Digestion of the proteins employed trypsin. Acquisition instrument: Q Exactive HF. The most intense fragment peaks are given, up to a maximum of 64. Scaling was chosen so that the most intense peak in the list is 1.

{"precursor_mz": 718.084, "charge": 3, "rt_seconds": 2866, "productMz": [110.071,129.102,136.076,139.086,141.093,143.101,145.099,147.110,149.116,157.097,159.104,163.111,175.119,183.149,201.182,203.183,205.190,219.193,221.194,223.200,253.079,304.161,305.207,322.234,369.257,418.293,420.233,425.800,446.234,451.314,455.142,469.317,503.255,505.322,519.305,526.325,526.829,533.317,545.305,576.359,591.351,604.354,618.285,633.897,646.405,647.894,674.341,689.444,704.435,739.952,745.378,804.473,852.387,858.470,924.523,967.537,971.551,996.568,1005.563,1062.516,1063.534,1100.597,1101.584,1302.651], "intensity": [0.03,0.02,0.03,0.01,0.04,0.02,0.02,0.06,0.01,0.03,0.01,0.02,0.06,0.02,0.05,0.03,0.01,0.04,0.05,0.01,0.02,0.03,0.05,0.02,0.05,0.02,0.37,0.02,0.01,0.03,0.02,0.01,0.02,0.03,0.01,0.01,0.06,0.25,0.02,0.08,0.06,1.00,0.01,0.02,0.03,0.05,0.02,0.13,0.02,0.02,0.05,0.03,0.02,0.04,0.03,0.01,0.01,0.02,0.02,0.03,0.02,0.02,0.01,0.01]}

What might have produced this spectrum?
[iTRAQ8plex]-K[iTRAQ8plex]LSDELLAEVAAER
Match probability: 0.99

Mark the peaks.
175.119 [y1]; 304.161 [y2]; 446.234 [y4]; 545.305 [y5]; 674.341 [y6]; 745.378 [y7]; 858.470 [y8]; 971.551 [y9]; 1100.597 [y10]; 1302.651 [y12]; 369.257 [b1^2]; 425.800 [b2^2]; 469.317 [b3^2]; 526.829 [b4^2]; 591.351 [b5^2]; 647.894 [b6^2]; 704.435 [b7^2]; 739.952 [b8^2]; 804.473 [b9^2]

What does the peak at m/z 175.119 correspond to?
The peak at m/z 175.119 is the ion y1, which here means the last residue (R), charge 1+.

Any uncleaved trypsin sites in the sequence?
1, C-terminal to K1.

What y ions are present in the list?
y1, y2, y4, y5, y6, y7, y8, y9, y10 and y12.